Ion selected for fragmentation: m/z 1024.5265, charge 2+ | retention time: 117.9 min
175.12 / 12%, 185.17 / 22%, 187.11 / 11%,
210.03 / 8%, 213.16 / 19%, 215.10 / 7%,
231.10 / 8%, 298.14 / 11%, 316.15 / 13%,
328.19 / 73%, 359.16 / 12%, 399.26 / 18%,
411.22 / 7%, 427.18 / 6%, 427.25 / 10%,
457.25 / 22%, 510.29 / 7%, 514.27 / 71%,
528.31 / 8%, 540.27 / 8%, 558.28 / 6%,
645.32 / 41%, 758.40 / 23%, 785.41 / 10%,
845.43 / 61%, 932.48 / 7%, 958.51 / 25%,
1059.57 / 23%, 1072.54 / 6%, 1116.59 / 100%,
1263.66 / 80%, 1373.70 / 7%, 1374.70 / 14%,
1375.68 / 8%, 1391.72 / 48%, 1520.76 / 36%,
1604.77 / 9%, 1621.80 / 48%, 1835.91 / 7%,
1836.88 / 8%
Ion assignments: 175.12 y1, 457.25 y4, 514.27 y5, 645.32 y6, 758.40 y7, 845.43 y8, 958.51 y9, 1059.57 y10, 1116.59 y11, 1263.66 y12, 1391.72 y13, 1520.76 y14, 1621.80 y15, 1835.91 y17, 213.16 b2, 328.19 b3, 427.25 b4, 528.31 b5, 785.41 b7, 932.48 b8, 1373.70 y13-H2O, 1604.77 y15-NH3, 510.29 b5-H2O, 1072.54 b10-H2O, 185.17 a2, 399.26 a4, 187.11 VD-CO internal, 215.10 VD internal, 231.10 TE internal, 298.14 DVT-H2O internal, 316.15 DVT internal, 359.16 TEQ internal
Best match: LVDVTEQFGTLSLMGPNAR
Confidence: high, 99%
Calculated mass: 2047.0408 Da
Matched intensity: 93%
Bonds covered: 15 of 18
Residues whose order the peaks leave open: L1-V2, P16-A18

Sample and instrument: The protease here was trypsin. Which instrument? Q Exactive.